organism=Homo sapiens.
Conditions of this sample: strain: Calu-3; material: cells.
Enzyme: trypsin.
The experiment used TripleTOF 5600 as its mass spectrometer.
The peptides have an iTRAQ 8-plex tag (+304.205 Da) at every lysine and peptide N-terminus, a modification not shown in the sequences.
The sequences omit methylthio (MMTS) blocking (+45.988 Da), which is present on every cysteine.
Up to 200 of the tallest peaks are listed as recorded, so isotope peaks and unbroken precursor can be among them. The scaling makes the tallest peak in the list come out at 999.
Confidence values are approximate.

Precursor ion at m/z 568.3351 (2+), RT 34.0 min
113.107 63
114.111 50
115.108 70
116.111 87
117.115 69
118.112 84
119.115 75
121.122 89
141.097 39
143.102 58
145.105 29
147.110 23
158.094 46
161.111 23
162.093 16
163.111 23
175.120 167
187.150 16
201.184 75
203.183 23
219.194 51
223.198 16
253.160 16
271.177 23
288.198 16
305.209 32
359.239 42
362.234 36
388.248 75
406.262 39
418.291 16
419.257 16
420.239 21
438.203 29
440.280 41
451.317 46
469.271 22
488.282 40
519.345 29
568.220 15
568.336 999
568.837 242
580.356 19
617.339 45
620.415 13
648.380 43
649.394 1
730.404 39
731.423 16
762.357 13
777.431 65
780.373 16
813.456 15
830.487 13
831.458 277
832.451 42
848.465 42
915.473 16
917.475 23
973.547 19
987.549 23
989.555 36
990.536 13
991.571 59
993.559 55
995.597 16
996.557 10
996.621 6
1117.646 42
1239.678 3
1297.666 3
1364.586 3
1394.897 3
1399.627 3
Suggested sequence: TLEEAIR (secure)
Mods: only the fixed ones
Chemical formula: C42[13C]7H86N13[15N]O16
Precursor error: +0.4 ppm
Bond coverage: 6 of 6
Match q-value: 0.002
Neutral mass: 1134.656 Da
Residues the ladder does not order: none
Explained peaks:
  113.11 tag reporter
  114.11 tag reporter
  115.11 tag reporter
  116.11 tag reporter
  117.12 tag reporter
  118.11 tag reporter
  119.12 tag reporter
  121.12 tag reporter
  158.09 y1-NH3
  175.12 y1
  271.18 y2-NH3
  288.20 y2
  359.24 y3
  406.26 b1
  488.28 y4
  519.35 b2
  568.34 parent++
  568.84 parent++ isotope
  648.38 b3
  730.40 y6
  777.43 b4
  848.47 b5